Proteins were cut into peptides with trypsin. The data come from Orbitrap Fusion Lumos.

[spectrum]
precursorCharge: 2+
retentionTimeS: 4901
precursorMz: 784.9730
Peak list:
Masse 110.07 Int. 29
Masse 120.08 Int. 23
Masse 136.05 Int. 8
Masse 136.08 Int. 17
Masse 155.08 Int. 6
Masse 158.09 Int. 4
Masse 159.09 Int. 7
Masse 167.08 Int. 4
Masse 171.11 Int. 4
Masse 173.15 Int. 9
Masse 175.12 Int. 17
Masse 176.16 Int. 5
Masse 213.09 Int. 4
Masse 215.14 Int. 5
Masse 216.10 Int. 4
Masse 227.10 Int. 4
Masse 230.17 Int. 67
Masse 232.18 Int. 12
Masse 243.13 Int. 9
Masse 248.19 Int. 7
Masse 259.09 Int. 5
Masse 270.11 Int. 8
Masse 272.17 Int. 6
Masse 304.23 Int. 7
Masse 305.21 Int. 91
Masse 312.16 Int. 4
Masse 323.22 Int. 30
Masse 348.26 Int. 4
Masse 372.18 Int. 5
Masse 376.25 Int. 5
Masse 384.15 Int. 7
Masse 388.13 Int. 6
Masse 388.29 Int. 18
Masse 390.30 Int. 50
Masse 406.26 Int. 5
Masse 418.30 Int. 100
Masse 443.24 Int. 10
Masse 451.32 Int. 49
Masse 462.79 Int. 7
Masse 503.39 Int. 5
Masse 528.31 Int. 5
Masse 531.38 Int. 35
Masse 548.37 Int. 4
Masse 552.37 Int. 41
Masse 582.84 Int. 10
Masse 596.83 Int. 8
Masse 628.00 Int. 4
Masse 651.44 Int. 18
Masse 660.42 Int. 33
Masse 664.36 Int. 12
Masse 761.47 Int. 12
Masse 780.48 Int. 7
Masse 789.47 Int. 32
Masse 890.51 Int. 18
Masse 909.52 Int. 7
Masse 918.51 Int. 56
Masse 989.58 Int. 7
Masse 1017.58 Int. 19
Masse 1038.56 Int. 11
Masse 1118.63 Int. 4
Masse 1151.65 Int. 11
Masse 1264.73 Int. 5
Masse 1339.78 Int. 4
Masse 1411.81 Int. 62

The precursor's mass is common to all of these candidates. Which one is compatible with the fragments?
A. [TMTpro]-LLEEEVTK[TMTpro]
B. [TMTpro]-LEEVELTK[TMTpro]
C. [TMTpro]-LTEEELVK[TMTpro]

Candidate A: [TMTpro]-LLEEEVTK[TMTpro]. Matched fragment ions of the b and y series: 14 for A, 6 for B and 4 for C.

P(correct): 99%
Ion assignments: 215.14 [int. LE-28]; 243.13 [int. LE]; 259.09 [int. EE]; 305.21 [intact tag]; 372.18 [int. LEE]; 388.13 [int. EEE]; 390.30 [a1]; 418.30 [b1]; 451.32 [y1]; 503.39 [a2]; 531.38 [b2]; 552.37 [y2]; 651.44 [y3]; 660.42 [b3]; 761.47 [a4]; 780.48 [y4]; 789.47 [b4]; 890.51 [a5]; 909.52 [y5]; 918.51 [b5]; 989.58 [a6]; 1017.58 [b6]; 1038.56 [y6]; 1118.63 [b7]; 1151.65 [y7]